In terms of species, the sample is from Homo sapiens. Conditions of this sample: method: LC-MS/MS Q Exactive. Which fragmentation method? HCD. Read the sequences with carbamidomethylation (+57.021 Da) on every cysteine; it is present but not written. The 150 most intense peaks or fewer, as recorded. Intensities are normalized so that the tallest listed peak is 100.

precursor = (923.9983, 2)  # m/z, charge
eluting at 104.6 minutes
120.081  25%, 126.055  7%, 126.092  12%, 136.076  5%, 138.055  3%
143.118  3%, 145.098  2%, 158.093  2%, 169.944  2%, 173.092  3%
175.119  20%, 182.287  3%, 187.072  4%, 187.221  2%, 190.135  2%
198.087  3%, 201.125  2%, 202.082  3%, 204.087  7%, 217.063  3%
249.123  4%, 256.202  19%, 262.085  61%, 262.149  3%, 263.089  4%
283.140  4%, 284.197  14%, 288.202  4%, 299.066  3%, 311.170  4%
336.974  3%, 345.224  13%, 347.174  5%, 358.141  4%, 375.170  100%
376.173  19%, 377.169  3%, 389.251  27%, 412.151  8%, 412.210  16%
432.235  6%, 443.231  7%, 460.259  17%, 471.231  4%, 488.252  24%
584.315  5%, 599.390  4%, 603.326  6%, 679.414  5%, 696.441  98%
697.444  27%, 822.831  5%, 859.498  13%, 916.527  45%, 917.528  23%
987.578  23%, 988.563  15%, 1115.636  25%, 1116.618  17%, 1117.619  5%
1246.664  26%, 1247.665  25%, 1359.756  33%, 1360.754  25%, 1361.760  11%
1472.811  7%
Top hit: M[Oxidation]NLILMQAGYPPITIR [secure]
Error: -1.3 ppm
Share of listed intensity explained: 75%
Backbone bonds with an ion: 13 of 15
Protein match: Protein adenylyltransferase FICD (FICD, Q9BVA6)
Residues: 377-392
Protein's organism: Homo sapiens
Observed mass: 1845.982 Da
Stretches of unproven order: M1-N2, P12-I13
Peaks accounted for:
| m/z | ion |
|---|---|
| 175.119 | y1 +R |
| 288.202 | y2 +I |
| 389.251 | y3 +T |
| 599.390 | y5 +PI |
| 696.441 | y6 +P |
| 859.498 | y7 +Y |
| 916.527 | y8 +G |
| 987.578 | y9 +A |
| 1115.636 | y10 +Q |
| 1246.664 | y11 +M |
| 1359.756 | y12 +L |
| 1472.811 | y13 +I |
| 262.085 | b2 +M[Oxidation]N |
| 375.170 | b3 +L |
| 488.252 | b4 +I |
| 158.093 | y1-NH3 |
| 679.414 | y6-NH3 |
| 198.087 | b2-CH4SO |
| 311.170 | b3-CH4SO |
| 358.141 | b3-NH3 |
| 471.231 | b4-NH3 |
| 584.315 | b5-NH3 |
| 347.174 | a3 |
| 460.259 | a4 |
| 136.076 | Y immonium |
| 263.089 | b2 isotope |
| 376.173 | b3 isotope |
| 697.444 | y6 isotope |
| 917.528 | y8 isotope |
| 1247.665 | y11 isotope |
| 1360.754 | y12 isotope |
| 1361.760 | y12 2nd isotope |